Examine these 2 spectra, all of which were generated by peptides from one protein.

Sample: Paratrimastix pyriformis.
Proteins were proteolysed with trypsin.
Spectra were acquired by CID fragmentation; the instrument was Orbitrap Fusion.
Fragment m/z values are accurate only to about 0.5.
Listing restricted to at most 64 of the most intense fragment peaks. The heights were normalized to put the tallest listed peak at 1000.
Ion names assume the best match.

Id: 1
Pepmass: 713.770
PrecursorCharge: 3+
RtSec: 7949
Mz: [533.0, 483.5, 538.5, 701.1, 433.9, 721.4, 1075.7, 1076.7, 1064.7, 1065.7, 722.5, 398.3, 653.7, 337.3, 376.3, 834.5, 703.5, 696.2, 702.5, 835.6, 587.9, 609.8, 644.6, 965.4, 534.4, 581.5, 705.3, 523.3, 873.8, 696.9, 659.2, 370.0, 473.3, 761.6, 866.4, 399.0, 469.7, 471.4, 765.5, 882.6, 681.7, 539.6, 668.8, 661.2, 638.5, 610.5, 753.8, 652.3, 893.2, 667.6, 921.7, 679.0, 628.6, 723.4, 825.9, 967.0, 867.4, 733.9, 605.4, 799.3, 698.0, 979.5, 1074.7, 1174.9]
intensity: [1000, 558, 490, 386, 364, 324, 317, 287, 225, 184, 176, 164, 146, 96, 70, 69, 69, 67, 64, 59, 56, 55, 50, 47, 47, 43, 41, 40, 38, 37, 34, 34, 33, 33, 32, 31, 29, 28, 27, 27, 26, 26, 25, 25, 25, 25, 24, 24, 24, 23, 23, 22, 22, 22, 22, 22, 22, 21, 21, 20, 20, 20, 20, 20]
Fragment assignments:
mz,ion
376.3,y1 +K(+229.16)
523.3,y2 +F
721.4,y4 +PT
834.5,y5 +L
921.7,y6 +S
1075.7,y8 +PG
538.5,y8^2+
587.9,y9^2+ +V
471.4,b3 +(+229.16)-VAA
667.6,b5 +PV
398.3,b7^2+ +AG
433.9,b8^2+ +A
483.5,b9^2+ +V
1064.7,b10 +V
533.0,b10^2+
581.5,b11^2+ +P
653.7,b13^2+ +GS
882.6,b17^2+
703.5,y4-18
701.1,b14-18^2+ or y12^2+
722.5,y4 13C
1065.7,b10 13C
Peptide call: (+229.16)-VAAPVAGAVVPGSLPTFK(+229.16) (high, 99%)

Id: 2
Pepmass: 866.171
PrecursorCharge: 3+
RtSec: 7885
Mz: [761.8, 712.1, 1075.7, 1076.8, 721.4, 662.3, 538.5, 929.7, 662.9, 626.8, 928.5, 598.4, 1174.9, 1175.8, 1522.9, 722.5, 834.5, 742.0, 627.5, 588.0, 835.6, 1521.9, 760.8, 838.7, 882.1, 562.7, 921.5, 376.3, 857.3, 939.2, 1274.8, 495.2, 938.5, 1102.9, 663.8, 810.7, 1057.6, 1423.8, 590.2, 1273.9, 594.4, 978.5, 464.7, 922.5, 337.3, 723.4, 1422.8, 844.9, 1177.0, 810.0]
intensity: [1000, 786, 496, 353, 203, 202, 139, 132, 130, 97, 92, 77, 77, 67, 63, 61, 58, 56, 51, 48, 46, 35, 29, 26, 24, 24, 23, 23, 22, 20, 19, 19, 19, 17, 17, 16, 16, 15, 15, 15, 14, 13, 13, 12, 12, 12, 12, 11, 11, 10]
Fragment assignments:
mz,ion
376.3,y1 +K(+229.16)
721.4,y4 +PTF
834.5,y5 +L
921.5,y6 +S
1075.7,y8 +PG
538.5,y8^2+
1174.9,y9 +V
588.0,y9^2+
857.3,b7
928.5,b8 +A
598.4,b11^2+ +PVA
626.8,b12^2+ +G
662.3,b13^2+ +A
1422.8,b14 +V
712.1,b14^2+
1521.9,b15 +V
761.8,b15^2+
838.7,b17^2+ +PG
882.1,b18^2+ +S
929.7,b19-18^2+
722.5,y4 13C
922.5,y6 13C
1076.8,y8 13C
1175.8,y9 13C
Peptide call: (+229.16)-M(+15.99)AAAPVAAPVAGAVVPGSLPTFK(+229.16) (high, 99%)

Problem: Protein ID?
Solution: GTP-binding nuclear protein (PAPYR_169, A0ABQ8UYU6).

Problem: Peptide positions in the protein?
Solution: MAAAPVAAPVAGAVVPGSLPTFK (14-36), VAAPVAGAVVPGSLPTFK (19-36).

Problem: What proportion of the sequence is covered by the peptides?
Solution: Of the 241 residues in the protein, the peptides cover 23, or 10%.